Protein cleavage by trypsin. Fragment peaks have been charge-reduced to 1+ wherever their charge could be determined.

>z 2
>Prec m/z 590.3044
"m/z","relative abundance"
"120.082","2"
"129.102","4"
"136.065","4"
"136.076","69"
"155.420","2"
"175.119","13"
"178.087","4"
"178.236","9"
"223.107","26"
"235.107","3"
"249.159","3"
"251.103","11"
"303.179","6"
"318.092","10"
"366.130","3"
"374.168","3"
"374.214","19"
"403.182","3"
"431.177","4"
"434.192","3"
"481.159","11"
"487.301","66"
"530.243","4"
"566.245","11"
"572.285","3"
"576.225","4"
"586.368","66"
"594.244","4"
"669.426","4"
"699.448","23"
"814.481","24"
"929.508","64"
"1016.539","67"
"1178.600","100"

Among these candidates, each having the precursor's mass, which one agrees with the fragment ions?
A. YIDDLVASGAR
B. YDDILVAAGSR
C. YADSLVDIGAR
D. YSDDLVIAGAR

Choice D (YSDDLVIAGAR).

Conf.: 0.99
Peak annotations: 136.076 (imm. Y), 1016.539 (y10), 586.368 (y6), 487.301 (y5), 929.508 (y9), 223.107 (a2), 814.481 (y8), 699.448 (y7), 374.214 (y4), 175.119 (y1), 566.245 (a5), 481.159 (b4), 251.103 (b2), 318.092 (int(SDD)), 303.179 (y3), 594.244 (b5), 576.225 (b5-H2O), 431.177 (int(SDDL)), 366.130 (b3)